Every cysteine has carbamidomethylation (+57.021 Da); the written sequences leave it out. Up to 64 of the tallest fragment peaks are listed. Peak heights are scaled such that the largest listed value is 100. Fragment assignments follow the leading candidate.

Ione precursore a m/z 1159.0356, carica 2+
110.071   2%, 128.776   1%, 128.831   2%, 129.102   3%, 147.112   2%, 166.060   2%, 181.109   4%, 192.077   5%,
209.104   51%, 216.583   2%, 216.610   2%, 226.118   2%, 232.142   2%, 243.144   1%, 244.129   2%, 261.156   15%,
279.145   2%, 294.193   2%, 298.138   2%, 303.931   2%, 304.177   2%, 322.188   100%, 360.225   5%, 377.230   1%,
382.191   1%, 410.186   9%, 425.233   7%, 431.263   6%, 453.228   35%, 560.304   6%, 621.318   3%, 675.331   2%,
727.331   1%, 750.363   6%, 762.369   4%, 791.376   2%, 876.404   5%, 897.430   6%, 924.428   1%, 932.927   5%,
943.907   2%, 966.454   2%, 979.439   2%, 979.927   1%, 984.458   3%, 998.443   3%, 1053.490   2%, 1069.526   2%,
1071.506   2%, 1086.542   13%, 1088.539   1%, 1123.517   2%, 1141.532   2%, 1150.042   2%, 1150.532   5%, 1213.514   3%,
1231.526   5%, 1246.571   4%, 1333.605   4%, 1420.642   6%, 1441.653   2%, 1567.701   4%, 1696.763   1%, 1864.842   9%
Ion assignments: 147.112 y1, 261.156 y2, 360.225 y3, 431.263 y4, 560.304 y5, 675.331 y6, 762.369 y7, 876.404 y8, 1086.542 y10, 1246.571 y11, 1333.605 y12, 1420.642 y13, 1567.701 y14, 1696.763 y15, 1864.842 y17, 932.927 y17^2+, 998.443 y18^2+, 1123.517 y20^2+, 209.104 b2, 322.188 b3, 453.228 b4, 621.318 b6, 750.363 b7, 897.430 b8, 984.458 b9, 1071.506 b10, 1231.526 b11, 1441.653 b13, 943.907 b17^2+, 129.102 y1-H2O, 243.144 y2-H2O, 244.129 y2-NH3, 1069.526 y10-NH3, 304.177 b3-H2O, 966.454 b9-H2O, 1053.490 b10-H2O, 1213.514 b11-H2O, 181.109 a2, 294.193 a3, 425.233 a4, 1150.042 parent-H2O^2+, 1150.532 parent-NH3^2+, 298.138 internal PAE, 382.191 internal HIM, 110.071 imm H
Top candidate: AHIMPAEFSSCPLNSDEAVNK, very high
Modifications: only the fixed ones
Molecular formula: C98H153N27O34S2
Calculated mass: 2316.0515 Da
Precursor error: +2.2 ppm
Bonds covered: 18 of 20
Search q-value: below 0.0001

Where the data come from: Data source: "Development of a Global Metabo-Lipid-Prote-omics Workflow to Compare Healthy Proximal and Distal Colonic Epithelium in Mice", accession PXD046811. Material from Mus musculus was analysed. Proximal and distal colonic epithelium of healthy wild-type mice were compared using a combined metabolomics, lipidomics and proteomics workflow. Each colon region was sampled from four mice in three biopsies each. The proteomics data are label-free. Sample details: genotype: wild type; health: healthy. Digested with trypsin. How were the spectra acquired? On Q Exactive HF-X, using HCD.